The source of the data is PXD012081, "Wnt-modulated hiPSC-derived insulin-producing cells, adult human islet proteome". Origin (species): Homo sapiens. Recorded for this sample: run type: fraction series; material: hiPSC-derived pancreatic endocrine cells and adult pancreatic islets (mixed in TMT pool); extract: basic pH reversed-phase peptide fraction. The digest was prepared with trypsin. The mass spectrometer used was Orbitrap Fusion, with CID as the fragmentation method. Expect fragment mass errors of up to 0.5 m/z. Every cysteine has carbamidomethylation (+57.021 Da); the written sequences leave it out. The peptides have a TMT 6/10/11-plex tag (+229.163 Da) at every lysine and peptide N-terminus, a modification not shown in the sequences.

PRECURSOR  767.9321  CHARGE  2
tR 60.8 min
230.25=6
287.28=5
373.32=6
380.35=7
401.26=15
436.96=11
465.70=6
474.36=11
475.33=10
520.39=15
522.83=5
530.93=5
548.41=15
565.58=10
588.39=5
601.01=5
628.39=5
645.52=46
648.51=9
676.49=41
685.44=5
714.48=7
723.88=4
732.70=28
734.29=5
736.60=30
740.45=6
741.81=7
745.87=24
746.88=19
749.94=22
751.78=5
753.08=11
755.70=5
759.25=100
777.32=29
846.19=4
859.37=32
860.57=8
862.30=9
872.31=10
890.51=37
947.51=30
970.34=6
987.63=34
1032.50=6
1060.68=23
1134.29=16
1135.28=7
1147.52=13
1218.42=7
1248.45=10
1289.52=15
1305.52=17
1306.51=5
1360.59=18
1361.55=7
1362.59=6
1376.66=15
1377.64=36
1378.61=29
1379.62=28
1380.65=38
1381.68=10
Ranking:
* GNFQTIGLSAAAR: 99%
Share of listed intensity explained: 51%
Observed mass: 1533.850 Da
Peak identities:
230.25=6 ?
287.28=5 b1+
373.32=6 a2+
380.35=7 ?
401.26=15 b2+
436.96=11 ?
465.70=6 ?
474.36=11 ?
475.33=10 ?
520.39=15 a3+
522.83=5 ?
530.93=5 ?
548.41=15 b3+
565.58=10 ?
588.39=5 y6+
601.01=5 ?
628.39=5 y7-NH3+
645.52=46 y7+
648.51=9 a4+
676.49=41 b4+
685.44=5 ?
714.48=7 ?
723.88=4 ?
732.70=28 ?
734.29=5 ?
736.60=30 ?
740.45=6 y8-H2O+
741.81=7 ?
745.87=24 ?
746.88=19 ?
749.94=22 ?
751.78=5 ?
753.08=11 ?
755.70=5 ?
759.25=100 prec-H2O++
777.32=29 b5+
846.19=4 ?
859.37=32 y9+
860.57=8 y9+ iso1
862.30=9 ?
872.31=10 ?
890.51=37 b6+
947.51=30 b7+
970.34=6 ?
987.63=34 y10+
1032.50=6 ?
1060.68=23 b8+
1134.29=16 ?
1135.28=7 ?
1147.52=13 b9+
1218.42=7 ?
1248.45=10 y12+
1289.52=15 b11+
1305.52=17 ?
1306.51=5 ?
1360.59=18 b12+
1361.55=7 b12+ iso1
1362.59=6 ?
1376.66=15 ?
1377.64=36 ?
1378.61=29 ?
1379.62=28 ?
1380.65=38 ?
1381.68=10 ?